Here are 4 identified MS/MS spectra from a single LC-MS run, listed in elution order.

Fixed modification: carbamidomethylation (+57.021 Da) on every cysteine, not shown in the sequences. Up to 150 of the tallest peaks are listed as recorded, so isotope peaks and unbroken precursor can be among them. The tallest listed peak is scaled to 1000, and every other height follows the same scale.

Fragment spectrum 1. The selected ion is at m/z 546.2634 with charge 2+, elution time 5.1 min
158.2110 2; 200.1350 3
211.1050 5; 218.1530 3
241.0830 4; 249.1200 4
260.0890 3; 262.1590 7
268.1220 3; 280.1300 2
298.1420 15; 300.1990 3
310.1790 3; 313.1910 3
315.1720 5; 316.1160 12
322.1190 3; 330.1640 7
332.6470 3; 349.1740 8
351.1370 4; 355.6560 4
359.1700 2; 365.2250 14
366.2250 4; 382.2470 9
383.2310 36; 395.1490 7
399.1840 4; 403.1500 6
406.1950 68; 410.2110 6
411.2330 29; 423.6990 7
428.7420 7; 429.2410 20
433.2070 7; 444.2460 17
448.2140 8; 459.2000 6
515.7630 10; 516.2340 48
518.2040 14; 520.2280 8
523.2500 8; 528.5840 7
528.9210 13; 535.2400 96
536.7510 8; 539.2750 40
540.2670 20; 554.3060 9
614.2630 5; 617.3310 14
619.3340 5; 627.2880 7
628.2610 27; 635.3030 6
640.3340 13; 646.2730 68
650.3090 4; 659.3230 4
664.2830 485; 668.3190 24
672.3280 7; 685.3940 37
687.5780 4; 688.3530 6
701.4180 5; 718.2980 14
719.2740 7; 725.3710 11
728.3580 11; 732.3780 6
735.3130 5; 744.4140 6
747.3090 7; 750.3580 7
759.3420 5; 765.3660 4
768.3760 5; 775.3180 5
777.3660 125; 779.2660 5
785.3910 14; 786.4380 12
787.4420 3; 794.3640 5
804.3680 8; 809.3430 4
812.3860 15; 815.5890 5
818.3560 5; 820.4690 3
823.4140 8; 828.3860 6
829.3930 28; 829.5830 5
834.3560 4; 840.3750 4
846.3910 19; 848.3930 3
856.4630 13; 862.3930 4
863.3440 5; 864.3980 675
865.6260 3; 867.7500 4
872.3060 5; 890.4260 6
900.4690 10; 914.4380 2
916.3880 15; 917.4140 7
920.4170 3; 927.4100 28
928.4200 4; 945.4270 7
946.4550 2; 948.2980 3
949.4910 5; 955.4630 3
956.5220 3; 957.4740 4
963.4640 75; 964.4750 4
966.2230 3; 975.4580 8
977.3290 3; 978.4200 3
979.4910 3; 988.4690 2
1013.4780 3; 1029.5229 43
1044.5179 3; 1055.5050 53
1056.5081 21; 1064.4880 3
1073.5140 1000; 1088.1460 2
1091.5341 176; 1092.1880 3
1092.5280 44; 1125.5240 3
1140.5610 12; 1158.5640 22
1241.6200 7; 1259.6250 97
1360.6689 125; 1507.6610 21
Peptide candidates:
#1 QVSIEEGSDK, very high, 99%
Chemical formula: C44H74N12O20
Calculated mass: 1090.5142 Da
Precursor mass error: -1.8 ppm
Observed mass: 1090.512 Da
Order not shown by the fragments: S8-D9
Matched peaks:
ion	m/z
y3 +SDK	349.1740
y4 +G	406.1950
y5 +E	535.2400
y5++	268.1220
y6 +E	664.2830
y6++	332.6470
y7 +I	777.3660
y8 +S	864.3980
y9 +V	963.4640
b9	945.4270
y6-H2O	646.2730
y8-H2O	846.3910
y8-H2O++	423.6990
b3-NH3	298.1420
b5-NH3	540.2670
b8-H2O	812.3860
b9-H2O	927.4100
GSD internal	260.0890
EEG internal	316.1160
EEGS internal	403.1500
b9-H2O isotope	928.4200
y9 isotope	964.4750

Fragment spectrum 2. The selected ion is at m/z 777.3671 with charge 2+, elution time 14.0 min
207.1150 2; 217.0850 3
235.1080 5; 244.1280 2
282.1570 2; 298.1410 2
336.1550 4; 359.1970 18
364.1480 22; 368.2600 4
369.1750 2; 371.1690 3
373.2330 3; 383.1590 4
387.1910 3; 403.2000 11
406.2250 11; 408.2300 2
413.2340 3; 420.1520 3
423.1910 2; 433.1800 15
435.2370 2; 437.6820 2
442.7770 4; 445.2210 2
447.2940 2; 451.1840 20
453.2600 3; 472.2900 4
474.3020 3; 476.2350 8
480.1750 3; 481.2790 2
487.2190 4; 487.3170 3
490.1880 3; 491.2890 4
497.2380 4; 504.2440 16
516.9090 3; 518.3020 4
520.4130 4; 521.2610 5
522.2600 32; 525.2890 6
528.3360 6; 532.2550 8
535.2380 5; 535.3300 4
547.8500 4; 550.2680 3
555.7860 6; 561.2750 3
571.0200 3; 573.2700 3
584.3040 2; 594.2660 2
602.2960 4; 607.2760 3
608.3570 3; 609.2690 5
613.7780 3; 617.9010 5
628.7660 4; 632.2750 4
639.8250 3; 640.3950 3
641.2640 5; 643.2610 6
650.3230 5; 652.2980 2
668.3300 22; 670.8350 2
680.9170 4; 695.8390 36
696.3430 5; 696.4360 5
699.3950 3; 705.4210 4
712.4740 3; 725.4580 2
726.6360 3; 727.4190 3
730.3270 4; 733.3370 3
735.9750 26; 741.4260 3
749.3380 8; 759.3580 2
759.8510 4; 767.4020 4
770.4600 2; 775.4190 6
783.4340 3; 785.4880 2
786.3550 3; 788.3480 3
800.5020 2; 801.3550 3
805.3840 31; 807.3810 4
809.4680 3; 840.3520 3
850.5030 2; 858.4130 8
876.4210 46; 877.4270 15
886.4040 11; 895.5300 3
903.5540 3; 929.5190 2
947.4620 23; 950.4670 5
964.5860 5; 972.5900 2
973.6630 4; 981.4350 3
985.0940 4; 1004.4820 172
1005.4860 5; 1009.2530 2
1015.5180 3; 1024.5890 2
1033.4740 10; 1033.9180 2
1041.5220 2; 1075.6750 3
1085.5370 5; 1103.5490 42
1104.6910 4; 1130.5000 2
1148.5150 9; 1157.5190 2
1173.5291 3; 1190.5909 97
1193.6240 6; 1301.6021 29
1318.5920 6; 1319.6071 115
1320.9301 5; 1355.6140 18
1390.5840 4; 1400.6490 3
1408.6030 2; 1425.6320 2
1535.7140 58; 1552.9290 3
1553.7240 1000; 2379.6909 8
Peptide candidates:
#1 YAESVGAAHFDTSAK, very high, 99%
Chemical formula: C68H100N18O24
Calculated mass: 1552.7158 Da
Precursor mass error: +2.5 ppm
Observed mass: 1552.720 Da
Order not shown by the fragments: T12-K15
Matched peaks:
ion	m/z
y4	406.2250
y5 +D	521.2610
y6 +F	668.3300
y7 +H	805.3840
y7++	403.2000
y8 +A	876.4210
y9 +A	947.4620
y10 +G	1004.4820
y11 +V	1103.5490
y12 +S	1190.5909
y13 +E	1319.6071
y14++ +A	695.8390
b2 +YA	235.1080
b3 +E	364.1480
b4 +S	451.1840
b6 +VG	607.2760
b8 +AA	749.3380
b9 +H	886.4040
b10 +F	1033.4740
b11 +D	1148.5150
y6-H2O	650.3230
y7-NH3	788.3480
y8-H2O	858.4130
y11-H2O	1085.5370
y13-H2O	1301.6021
b4-H2O	433.1800
b11-H2O	1130.5000
b13-H2O	1318.5920
a2	207.1150
a3	336.1550
a4	423.1910
a10	1005.4860
p	1553.7240
SVG internal	244.1280
AESV internal	387.1910
y14++ isotope	696.3430
y8 isotope	877.4270

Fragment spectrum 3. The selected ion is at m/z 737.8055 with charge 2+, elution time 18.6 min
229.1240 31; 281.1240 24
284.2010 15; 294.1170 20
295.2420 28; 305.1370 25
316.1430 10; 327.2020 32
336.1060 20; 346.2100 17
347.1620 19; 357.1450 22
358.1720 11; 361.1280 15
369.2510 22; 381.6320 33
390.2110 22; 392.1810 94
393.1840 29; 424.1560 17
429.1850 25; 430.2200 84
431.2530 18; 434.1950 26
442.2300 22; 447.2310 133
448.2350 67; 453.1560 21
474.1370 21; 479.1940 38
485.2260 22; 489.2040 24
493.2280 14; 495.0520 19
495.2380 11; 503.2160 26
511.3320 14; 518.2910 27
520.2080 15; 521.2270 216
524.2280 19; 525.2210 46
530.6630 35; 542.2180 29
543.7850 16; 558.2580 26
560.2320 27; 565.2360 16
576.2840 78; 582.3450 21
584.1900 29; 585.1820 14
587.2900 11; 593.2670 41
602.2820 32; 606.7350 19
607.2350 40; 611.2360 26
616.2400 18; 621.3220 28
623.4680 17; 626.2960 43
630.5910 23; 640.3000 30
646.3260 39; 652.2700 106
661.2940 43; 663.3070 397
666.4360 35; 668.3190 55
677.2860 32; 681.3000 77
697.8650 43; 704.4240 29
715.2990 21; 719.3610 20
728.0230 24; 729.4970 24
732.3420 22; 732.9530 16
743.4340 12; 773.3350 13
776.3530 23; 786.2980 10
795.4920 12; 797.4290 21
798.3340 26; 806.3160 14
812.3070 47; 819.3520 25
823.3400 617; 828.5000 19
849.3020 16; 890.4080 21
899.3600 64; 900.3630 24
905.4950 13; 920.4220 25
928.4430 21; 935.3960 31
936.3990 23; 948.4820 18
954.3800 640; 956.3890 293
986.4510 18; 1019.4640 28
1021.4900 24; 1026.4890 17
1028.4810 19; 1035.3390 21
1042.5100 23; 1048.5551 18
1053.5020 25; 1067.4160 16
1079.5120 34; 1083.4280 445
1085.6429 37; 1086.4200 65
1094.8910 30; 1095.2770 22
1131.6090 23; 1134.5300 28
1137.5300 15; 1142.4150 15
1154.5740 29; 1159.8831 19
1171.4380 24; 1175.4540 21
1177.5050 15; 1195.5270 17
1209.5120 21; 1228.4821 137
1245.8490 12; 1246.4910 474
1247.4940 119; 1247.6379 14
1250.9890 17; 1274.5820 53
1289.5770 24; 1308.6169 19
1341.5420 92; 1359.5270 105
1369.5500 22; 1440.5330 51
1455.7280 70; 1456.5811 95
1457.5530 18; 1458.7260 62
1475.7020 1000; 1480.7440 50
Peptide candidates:
#1 DLYEMCSEGNTR, very high, 99%
Chemical formula: C58H91N17O24S2
Calculated mass: 1473.5864 Da
Precursor mass error: +6.8 ppm
Observed mass: 1473.596 Da
Order not shown by the fragments: D1-L2, N10-R12
Matched peaks:
ion	m/z
y3 +NTR	390.2110
y4 +G	447.2310
y5 +E	576.2840
y6 +S	663.3070
y7 +C	823.3400
y8 +M	954.3800
y9 +E	1083.4280
y9++	542.2180
y10 +Y	1246.4910
b2 +DL	229.1240
b3 +Y	392.1810
b4 +E	521.2270
b5 +M	652.2700
b6 +C	812.3070
y5-H2O	558.2580
y7-NH3	806.3160
y10-H2O	1228.4821
y11-H2O	1341.5420
b4-H2O	503.2160
a4	493.2280
YEM internal	424.1560
YEMC internal	584.1900
b3 isotope	393.1840
y4 isotope	448.2350
y10 isotope	1247.4940

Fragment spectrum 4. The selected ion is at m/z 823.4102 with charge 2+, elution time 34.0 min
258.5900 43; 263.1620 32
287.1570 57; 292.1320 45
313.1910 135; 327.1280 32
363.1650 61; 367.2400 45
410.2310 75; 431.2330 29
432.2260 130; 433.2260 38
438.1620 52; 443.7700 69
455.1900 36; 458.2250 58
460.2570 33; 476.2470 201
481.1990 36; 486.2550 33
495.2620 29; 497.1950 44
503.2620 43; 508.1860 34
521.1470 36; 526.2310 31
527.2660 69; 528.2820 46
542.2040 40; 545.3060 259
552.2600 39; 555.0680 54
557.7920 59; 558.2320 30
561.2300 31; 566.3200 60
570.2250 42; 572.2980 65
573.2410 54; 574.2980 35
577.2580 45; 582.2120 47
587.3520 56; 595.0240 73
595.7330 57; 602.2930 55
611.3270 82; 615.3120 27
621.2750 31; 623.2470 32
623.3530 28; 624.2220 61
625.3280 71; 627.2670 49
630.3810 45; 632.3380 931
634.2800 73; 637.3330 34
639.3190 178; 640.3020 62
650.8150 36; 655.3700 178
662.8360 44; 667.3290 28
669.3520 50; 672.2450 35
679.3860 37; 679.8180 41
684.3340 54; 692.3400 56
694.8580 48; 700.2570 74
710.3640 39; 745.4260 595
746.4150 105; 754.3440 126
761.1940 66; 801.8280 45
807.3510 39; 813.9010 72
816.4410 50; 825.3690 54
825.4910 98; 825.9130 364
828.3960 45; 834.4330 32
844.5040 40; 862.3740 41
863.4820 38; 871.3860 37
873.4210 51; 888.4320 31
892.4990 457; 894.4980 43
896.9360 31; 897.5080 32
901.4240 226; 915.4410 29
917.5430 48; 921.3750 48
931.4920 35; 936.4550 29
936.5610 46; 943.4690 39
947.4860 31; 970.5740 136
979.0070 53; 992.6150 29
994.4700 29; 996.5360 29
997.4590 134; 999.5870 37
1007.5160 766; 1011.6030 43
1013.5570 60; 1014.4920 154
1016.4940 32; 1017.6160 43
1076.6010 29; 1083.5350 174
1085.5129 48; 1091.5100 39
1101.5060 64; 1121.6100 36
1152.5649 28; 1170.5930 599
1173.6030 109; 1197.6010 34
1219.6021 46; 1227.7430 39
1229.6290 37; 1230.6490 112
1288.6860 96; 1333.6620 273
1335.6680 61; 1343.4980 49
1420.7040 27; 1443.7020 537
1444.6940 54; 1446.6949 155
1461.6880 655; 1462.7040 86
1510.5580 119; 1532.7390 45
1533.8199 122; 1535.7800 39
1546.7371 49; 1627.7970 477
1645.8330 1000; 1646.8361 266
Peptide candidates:
#1 LAQYYDFLSIQER, high, 90%
Chemical formula: C76H112N18O23
Calculated mass: 1644.8148 Da
Precursor mass error: -5.4 ppm
Observed mass: 1644.806 Da
Order not shown by the fragments: Q11-R13
Matched peaks:
ion	m/z
y3 +QER	432.2260
y4 +I	545.3060
y5 +S	632.3380
y6 +L	745.4260
y7 +F	892.4990
y8 +D	1007.5160
y9 +Y	1170.5930
y10 +Y	1333.6620
y10++	667.3290
y11 +Q	1461.6880
y12 +A	1532.7390
b3 +LAQ	313.1910
b4 +Y	476.2470
b5 +Y	639.3190
b6 +D	754.3440
b7 +F	901.4240
b8 +L	1014.4920
b9 +S	1101.5060
y4-NH3	528.2820
y5-NH3	615.3120
y8-H2O++	495.2620
y9-H2O	1152.5649
y11-H2O	1443.7020
b8-NH3	997.4590
b9-H2O	1083.5350
b10-NH3	1197.6010
a7	873.4210
p	1645.8330
QY internal	292.1320
AQY internal	363.1650
SIQE internal	458.2250
AQYY internal	526.2310
QYYD internal	570.2250
y3 isotope	433.2260
y11-H2O isotope	1444.6940
y11 isotope	1462.7040
p isotope	1646.8361

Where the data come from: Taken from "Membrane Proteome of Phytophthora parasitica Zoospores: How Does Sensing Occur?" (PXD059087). Taxonomy: Phytophthora nicotianae. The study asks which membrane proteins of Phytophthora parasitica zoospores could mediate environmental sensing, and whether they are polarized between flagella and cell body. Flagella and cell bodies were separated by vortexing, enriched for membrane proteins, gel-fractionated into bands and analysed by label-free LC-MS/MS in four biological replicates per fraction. Sample conditions: material: zoospore flagella membrane fraction; time: zoospore stage; medium: V8 liquid medium, then 2% water agar for 7 days, zoospores released in water; extract: membrane-enriched (Mem-PER), SDS-PAGE gel band in-gel tryptic digest. The sample was digested using trypsin. Data acquired on timsTOF Pro.